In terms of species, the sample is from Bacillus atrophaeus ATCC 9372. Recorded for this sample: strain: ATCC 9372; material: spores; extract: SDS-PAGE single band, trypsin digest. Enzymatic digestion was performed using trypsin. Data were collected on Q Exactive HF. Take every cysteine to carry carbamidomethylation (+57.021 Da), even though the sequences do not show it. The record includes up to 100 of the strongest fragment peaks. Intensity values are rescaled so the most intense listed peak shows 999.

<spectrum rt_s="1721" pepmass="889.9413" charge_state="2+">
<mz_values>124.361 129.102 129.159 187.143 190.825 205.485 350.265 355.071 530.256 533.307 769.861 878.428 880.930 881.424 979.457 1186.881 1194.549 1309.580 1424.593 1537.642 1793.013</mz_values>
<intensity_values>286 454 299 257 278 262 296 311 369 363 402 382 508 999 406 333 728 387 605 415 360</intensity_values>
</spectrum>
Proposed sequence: KLLDDSQTETDETKR
Match probability: 90%
Mods: none
Molecular formula: C72H123N21O31
Mass error: -0.8 ppm
Bonds covered: 6 of 14
Neutral mass: 1777.868 Da
Order taken from the database: K1-L3, S6-Q7, E9-D11, E12-R15
Interpreted peaks:
881.424	parent-17(2+)
1194.549	y10
1424.593	y12
880.930	parent-18(2+)
979.457	y8
1309.580	y11
878.428	y7
533.307	y4